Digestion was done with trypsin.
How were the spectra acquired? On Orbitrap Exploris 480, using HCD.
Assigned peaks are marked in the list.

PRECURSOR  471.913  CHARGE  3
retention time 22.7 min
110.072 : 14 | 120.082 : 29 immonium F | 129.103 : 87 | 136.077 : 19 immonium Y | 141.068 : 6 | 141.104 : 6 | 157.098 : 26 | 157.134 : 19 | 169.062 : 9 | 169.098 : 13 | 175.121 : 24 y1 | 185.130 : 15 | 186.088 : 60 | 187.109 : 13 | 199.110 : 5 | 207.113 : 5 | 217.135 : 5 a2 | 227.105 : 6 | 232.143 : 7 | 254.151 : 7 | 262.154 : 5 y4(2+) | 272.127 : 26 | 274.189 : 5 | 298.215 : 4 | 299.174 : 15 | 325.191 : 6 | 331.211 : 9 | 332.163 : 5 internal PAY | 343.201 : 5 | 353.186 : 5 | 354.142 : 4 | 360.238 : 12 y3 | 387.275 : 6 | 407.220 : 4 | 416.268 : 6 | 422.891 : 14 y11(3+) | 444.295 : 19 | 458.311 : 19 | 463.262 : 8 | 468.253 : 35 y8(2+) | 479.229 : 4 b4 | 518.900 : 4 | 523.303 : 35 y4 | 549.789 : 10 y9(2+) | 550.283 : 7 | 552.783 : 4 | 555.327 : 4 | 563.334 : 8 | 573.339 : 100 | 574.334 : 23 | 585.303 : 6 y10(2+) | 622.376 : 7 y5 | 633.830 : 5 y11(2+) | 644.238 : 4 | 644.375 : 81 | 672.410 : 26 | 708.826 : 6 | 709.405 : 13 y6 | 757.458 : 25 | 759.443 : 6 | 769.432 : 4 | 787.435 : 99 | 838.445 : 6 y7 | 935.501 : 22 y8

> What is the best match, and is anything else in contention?
FPAYPESVYGKR
Match confidence: 0.99